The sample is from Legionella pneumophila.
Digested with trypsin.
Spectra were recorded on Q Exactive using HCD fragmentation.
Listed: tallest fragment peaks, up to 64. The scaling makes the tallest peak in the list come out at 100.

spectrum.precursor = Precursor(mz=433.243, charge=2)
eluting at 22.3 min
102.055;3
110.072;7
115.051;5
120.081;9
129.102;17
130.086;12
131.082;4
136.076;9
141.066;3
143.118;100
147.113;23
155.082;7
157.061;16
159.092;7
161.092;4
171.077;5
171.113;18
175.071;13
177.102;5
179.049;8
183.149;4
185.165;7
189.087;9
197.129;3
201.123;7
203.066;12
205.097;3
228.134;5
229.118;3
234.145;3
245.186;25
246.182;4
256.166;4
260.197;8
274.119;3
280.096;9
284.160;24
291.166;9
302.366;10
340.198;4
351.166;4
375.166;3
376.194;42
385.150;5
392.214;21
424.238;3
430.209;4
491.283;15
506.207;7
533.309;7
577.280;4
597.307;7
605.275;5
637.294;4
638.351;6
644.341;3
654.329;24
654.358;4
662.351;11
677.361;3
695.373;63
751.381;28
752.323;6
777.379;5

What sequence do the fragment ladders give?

A precursor at m/z 433.243 with charge 2+ means a neutral mass of 864.471 Da.

y fragments, read from the C-terminus, starting with one water and one proton (19.018):
y1 147.113: +128.095 = K
y2 234.145: +87.032 = S
y3 291.166: +57.021 = G
y4 392.214: +101.048 = T
y5 491.283: +99.069 = V
y6 638.351: +147.068 = F
y7 695.373: +57.022 = G
What is left from the last y ion to MH+: 170.11 = a gap that could be A + V, or G + L/I

b series | from N-terminus | start H+ (1.007):
b2 171.113: +170.106 = a gap that could be A + V, or G + L/I
b3 228.134: +57.021 = G

Result: [170.106 Da]GFVTGSK, incomplete where a mass is shown.

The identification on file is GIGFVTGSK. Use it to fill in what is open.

170.106: GI, 170.106 by calculation
Its calculated mass is 864.471 Da, and the precursor gives 864.471.

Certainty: near certain, 99%
Fragment matches:
a2	143.118
y7	695.373
y1	147.113
y4	392.214
b2	171.113
y1-H2O	129.102
y5	491.283
y1-NH3	130.086
y3	291.166
F immonium	120.081
internal VT	201.123
y6	638.351
b3	228.134
internal GF-CO	177.102
precursor-H2O(2+)	424.238
internal GF	205.097
y7-H2O	677.361
y2	234.145